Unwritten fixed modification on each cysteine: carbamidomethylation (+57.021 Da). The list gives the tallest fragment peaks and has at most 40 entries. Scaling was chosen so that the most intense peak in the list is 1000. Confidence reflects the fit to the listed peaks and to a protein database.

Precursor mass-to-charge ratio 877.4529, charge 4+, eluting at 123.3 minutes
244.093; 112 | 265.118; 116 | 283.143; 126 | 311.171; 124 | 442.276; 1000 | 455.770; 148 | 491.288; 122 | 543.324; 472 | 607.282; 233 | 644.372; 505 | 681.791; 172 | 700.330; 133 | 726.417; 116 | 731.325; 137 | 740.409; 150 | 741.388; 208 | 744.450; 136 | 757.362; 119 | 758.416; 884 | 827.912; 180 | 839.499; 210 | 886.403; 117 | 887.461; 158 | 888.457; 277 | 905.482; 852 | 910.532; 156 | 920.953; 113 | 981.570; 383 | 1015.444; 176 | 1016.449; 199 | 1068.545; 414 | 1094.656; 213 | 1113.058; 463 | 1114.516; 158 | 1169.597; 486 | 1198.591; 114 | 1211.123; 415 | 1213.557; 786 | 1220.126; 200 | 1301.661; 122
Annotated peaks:
442.276: y4
543.324: y5 +T
644.372: y6 +T
758.416: y7 +N
905.482: y8 +F
1068.545: y9 +Y
1169.597: y10 +T
726.417: b7
839.499: b8 +I
910.532: b9 +A
455.770: b9²⁺
981.570: b10 +A
491.288: b10²⁺
1094.656: b11 +I
1113.058: b22²⁺
1220.126: b24²⁺ +LT
1301.661: b25²⁺ +Y
740.409: y7-H2O
741.388: y7-NH3
888.457: y8-NH3
1211.123: b24-H2O²⁺
265.118: internal TY
Sequences that fit:
* KQLVAEGIAAIQCGAFHNTTGGLTYFNTTPLGR (prob. 0.90)
Backbone bonds with an ion: 13 of 32 | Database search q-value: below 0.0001 | From protein: Argininosuccinate synthase (argG, Q8X9M0) | Position in protein: 75-107 | Taxon: Escherichia coli

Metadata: Species listed for the study: Escherichia coli and Bacillus subtilis subsp. subtilis 6051-HGW. Sample details: strain: K12; material: cells; medium: M9 minimal medium with glucose; treatment: glucose-2-13C labeling; dose: 0% 13C2 glucose (natural abundance). Peptides were produced with trypsin as the protease. Spectra were recorded on Q Exactive Plus using HCD fragmentation.